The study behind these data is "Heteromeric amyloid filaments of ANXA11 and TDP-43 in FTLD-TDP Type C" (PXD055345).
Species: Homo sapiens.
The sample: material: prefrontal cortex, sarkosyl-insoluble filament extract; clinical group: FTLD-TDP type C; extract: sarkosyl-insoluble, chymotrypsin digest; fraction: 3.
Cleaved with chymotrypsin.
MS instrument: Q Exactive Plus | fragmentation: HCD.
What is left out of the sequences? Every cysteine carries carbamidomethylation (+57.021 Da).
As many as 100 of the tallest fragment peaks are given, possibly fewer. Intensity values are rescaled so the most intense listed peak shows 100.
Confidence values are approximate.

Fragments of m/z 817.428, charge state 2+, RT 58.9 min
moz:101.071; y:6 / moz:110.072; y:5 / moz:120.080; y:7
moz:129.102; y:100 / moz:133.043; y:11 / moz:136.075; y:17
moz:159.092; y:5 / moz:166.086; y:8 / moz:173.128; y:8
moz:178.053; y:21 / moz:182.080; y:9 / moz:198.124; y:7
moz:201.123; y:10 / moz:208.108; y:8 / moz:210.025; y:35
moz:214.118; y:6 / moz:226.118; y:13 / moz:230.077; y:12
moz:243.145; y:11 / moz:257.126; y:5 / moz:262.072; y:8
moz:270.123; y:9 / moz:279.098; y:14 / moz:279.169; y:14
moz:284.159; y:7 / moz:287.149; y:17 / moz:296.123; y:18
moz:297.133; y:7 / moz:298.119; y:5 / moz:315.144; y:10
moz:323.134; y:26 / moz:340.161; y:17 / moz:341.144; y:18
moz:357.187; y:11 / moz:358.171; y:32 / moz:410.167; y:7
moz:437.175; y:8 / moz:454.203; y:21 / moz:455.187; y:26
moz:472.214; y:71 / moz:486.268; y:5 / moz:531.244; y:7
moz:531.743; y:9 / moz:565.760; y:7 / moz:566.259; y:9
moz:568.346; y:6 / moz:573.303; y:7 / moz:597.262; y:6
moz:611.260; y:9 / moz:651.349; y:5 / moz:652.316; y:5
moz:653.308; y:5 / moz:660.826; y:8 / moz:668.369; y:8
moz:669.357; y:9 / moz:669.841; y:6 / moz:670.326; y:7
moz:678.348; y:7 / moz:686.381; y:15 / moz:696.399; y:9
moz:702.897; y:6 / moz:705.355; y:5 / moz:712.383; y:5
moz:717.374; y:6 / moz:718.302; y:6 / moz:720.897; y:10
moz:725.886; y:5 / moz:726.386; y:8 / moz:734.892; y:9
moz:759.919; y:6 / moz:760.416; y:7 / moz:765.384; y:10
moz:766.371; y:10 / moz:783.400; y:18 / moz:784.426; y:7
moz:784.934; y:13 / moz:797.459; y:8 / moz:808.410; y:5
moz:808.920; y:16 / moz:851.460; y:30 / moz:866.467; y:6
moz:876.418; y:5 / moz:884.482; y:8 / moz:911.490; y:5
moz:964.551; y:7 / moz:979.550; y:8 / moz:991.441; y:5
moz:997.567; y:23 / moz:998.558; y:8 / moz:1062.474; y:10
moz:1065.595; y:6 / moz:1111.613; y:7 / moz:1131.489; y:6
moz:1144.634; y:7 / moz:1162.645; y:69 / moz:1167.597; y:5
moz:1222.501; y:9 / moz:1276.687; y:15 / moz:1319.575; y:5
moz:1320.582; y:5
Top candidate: DNKNPTIKQQTSLF
Reliability: 99%
Modifications: none | Molecular formula: C71H116N20O24 | Theoretical neutral mass: 1632.8471 Da | Bond coverage: 11 of 13 | Protein's organism: Homo sapiens
Fragment annotation: 101.071 = immonium Q, 120.080 = immonium F, 166.086 = y1, 173.128 = internal SL-CO, 201.123 = internal SL, 230.077 = b2, 243.145 = internal NK, 257.126 = internal QQ, 279.169 = y2, 340.161 = b3-H2O, 341.144 = b3-NH3, 357.187 = internal NKN, 358.171 = b3, 454.203 = b4-H2O, 455.187 = b4-NH3, 472.214 = b4, 486.268 = internal KQQT, 568.346 = internal PTIKQ, 669.841 = b12-NH3++, 678.348 = b12++, 696.399 = internal PTIKQQ, 702.897 = y12++, 705.355 = y6-H2O, 725.886 = b13-H2O++, 726.386 = b13-NH3++, 734.892 = b13++, 759.919 = y13++, 760.416 = y13++ isotope, 765.384 = b7-H2O, 766.371 = b7-NH3, 783.400 = b7, 808.920 = parent-NH3++, 851.460 = y7, 911.490 = b8, 964.551 = y8, 1065.595 = y9, 1144.634 = y10-H2O, 1162.645 = y10, 1167.597 = b10, 1276.687 = y11